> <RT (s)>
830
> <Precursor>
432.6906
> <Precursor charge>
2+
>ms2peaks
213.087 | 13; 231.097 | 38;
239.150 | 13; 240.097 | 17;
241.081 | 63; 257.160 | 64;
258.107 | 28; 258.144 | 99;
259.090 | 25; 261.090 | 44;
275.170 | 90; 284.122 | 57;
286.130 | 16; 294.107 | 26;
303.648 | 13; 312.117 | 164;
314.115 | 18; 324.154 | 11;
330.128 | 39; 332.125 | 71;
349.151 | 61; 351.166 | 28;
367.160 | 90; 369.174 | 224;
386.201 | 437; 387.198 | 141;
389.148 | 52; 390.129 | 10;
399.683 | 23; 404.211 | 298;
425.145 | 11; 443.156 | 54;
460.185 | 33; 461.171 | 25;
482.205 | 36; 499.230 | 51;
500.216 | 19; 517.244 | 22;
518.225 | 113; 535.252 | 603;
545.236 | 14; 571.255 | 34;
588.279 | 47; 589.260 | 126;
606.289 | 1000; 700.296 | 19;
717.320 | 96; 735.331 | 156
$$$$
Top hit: EEAMEQK
Match probability: 99%
Elemental formula: C34H57N9O15S
Matched intensity: 81%
Bonds covered: 5 of 6
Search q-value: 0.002
Source protein: Myosin-9 (MYH9, P35579)
Protein positions: 1486-1492
Measured neutral mass: 863.367 Da
Specificity: one end was not made by the enzyme
Order taken from the database: Q6-K7
Assigned peaks: a2 = 231.097, internal-EQ-18 = 240.097, b2-18 = 241.081, y2-18 = 257.160, internal-EQ = 258.107, y2-17 = 258.144, b2 = 259.090, internal-ME = 261.090, y2 = 275.170, y5^2 = 303.648, b3-18 = 312.117, internal-EAM-18 = 314.115, b3 = 330.128, internal-EAM = 332.125, y3-18 = 386.201, internal-MEQ = 389.148, y3 = 404.211, b4-18 = 443.156, internal-AMEQ = 460.185, b4 = 461.171, y4-18 = 517.244, y4-17 = 518.225, y4 = 535.252, y5-18 = 588.279, y5-17 = 589.260, y5 = 606.289, y6-18 = 717.320, y6 = 735.331

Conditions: Derived from Homo sapiens. Conditions of this sample: strain: NCI-H295R; treatment: control IgG pull-down; extract: immunoprecipitation. The protein sample was treated with trypsin for digestion. Instrument = Bruker Daltonics timsTOF series.